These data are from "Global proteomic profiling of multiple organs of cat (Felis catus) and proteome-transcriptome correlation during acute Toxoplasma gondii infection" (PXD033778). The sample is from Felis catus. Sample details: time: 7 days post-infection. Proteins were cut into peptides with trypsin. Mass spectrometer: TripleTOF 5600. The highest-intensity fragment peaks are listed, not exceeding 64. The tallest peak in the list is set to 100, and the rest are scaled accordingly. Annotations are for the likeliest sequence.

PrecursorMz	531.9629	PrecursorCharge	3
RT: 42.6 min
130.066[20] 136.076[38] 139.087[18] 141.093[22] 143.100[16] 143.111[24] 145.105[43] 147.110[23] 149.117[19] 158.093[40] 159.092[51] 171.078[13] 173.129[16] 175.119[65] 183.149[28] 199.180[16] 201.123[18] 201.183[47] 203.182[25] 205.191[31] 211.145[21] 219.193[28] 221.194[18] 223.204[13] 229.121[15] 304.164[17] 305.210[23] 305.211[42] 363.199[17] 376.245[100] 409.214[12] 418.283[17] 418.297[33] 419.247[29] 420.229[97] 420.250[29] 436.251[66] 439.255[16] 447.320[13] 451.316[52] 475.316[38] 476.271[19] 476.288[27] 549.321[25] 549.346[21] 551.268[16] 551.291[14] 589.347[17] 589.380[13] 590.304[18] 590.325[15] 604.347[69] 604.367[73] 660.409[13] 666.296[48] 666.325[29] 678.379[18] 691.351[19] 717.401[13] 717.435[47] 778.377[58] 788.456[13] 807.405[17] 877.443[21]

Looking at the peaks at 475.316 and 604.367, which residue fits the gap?
The difference is 129.051, which corresponds to glutamate (E), residue mass 129.043.

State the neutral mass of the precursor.
Computed: 1592.867 Da. Method: (m/z − 1.00728) × 3.

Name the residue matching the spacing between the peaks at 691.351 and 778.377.
Subtraction gives 87.026, which matches the residue mass of serine (S) (87.032).

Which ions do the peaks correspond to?
ion	m/z
b1	376.245
b3	604.367
y1	175.119
y6	778.377
imm W	159.092
b4	717.435
intact tag	305.211
y1-NH3	158.093
b2	475.316
y7	877.443
y5	691.351
y4	590.304
y9-H2O²⁺	551.291
a2	447.320

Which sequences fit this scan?
[iTRAQ8plex]-AVELVSTWTQR - 99%

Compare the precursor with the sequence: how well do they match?
The calculated value is m/z 531.9682, and the resulting error is -10.1 ppm.

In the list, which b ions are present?
b1, b2, b3 and b4.

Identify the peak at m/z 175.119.
For m/z 175.119, the assignment is y1: the last residue (R), charge 1+.

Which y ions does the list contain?
y1, y4, y5, y6 and y7.